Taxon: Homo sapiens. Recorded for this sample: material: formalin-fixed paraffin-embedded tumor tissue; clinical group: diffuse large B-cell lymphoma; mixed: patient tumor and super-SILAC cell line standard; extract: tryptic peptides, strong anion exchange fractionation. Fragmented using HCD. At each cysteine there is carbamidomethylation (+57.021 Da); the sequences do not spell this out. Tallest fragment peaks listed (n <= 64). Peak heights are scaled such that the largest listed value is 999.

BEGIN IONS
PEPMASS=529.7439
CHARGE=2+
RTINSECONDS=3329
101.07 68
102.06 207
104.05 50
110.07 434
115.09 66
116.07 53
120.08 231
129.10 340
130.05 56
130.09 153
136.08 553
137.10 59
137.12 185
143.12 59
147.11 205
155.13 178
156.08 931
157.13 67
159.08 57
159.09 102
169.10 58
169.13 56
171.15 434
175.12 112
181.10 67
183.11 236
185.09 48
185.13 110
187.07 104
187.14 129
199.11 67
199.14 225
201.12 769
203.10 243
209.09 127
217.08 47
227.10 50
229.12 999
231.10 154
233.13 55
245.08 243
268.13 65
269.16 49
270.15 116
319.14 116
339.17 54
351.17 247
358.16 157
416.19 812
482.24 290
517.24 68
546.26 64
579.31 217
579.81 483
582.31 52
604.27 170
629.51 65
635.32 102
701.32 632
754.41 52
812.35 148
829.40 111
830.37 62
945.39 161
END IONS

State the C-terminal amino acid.
Histidine, H.

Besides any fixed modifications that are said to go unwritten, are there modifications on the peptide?
No modification to report.

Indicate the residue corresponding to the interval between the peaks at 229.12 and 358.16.
Subtraction gives 129.04, which matches the residue mass of glutamate (E) (129.04).

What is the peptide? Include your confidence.
IDEPSTPYH
How sure: 99%

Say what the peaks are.
immonium E	102.06
immonium H	110.07
immonium Y	136.08
y1	156.08
int. TP-H2O	181.10
int. PS	185.09
int. TP	199.11
a2	201.12
int. EP-H2O	209.09
int. DE-CO	217.08
int. EP	227.10
b2	229.12
int. DE	245.08
y2	319.14
y6²⁺	351.17
b3	358.16
y3	416.19
y4	517.24
int. PSTPY	546.26
y5	604.27
y6	701.32
y7-H2O	812.35
y7	830.37
y8	945.39